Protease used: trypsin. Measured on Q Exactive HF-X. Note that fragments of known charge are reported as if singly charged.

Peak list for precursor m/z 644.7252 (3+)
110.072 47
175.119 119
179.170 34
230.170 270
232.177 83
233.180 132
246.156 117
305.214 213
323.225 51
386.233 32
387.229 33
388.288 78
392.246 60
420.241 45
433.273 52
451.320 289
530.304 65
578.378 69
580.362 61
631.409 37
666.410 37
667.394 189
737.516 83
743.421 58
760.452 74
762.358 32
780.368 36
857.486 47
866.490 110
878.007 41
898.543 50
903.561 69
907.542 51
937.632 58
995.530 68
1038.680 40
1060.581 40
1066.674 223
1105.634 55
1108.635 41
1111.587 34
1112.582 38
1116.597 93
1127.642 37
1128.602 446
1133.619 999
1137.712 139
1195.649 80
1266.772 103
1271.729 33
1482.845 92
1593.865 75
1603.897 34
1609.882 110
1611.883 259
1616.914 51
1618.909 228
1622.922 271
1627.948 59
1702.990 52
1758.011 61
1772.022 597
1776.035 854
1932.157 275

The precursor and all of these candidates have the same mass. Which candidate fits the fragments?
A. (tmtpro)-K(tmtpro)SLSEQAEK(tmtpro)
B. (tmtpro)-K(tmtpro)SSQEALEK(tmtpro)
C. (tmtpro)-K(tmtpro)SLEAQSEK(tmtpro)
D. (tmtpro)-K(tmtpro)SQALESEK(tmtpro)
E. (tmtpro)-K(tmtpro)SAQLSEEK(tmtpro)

Final answer: C, (tmtpro)-K(tmtpro)SLEAQSEK(tmtpro). The number of matched b and y ions is 7 for A, 5 for B, 10 for C, 6 for D and 5 for E.

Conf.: 99%
Peak identities: y1 +K(tmtpro) = 451.320; y2 +E = 580.362; y3 +S = 667.394; y5 +AQ = 866.490; y6 +E = 995.530; y8 +SL = 1195.649; b1 +(tmtpro)-K(tmtpro) = 737.516; b3 +SL = 937.632; b4 +E = 1066.674; b5 +A = 1137.712; a4 = 1038.680; prec = 1932.157; intact tag = 305.214